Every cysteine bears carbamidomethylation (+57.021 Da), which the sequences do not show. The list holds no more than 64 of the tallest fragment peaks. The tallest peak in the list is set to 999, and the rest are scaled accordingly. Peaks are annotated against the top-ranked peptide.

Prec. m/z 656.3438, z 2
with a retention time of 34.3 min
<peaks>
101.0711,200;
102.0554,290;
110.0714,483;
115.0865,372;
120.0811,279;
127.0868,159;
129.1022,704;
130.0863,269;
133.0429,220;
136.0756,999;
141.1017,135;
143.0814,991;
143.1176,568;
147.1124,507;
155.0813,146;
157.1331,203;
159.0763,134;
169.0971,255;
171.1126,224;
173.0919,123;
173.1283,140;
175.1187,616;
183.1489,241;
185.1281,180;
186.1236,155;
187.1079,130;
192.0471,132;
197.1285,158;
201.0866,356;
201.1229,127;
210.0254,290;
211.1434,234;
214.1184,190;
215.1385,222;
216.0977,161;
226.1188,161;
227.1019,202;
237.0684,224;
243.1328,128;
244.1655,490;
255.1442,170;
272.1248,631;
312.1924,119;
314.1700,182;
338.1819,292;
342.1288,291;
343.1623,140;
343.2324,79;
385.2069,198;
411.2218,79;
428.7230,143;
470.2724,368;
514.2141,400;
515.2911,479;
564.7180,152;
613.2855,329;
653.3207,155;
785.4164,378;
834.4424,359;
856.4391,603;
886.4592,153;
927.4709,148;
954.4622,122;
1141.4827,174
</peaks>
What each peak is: 147.11 (y1 +K), 244.17 (y2 +P), 343.23 (y3 +V), 856.44 (y8), 428.72 (y8(2+)), 927.47 (y9 +A), 143.08 (b2 +AA), 272.12 (b3 +E), 385.21 (b4 +L), 129.10 (y1-H2O), 130.09 (y1-NH3), 115.09 (a2), 314.17 (AEL internal), 342.13 (PED internal), 411.22 (ELAP internal), 514.21 (PEDTA internal), 613.29 (PEDTAV internal), 102.06 (imm E)
Proposed sequence: AAELAPEDTAVPK
Reliability: 99%
PTMs: none | Molecular formula: C57H94N14O21 | Cleavages seen: 7 of 12 | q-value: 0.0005 | Species: Phaeocystis antarctica | Neutral mass: 1310.673 Da | Stretches of unproven order: P6-A10

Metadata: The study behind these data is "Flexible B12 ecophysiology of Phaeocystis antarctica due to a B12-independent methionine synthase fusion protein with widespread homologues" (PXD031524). Material from Phaeocystis antarctica was analysed. The sample was digested using trypsin. Instrument: Q Exactive.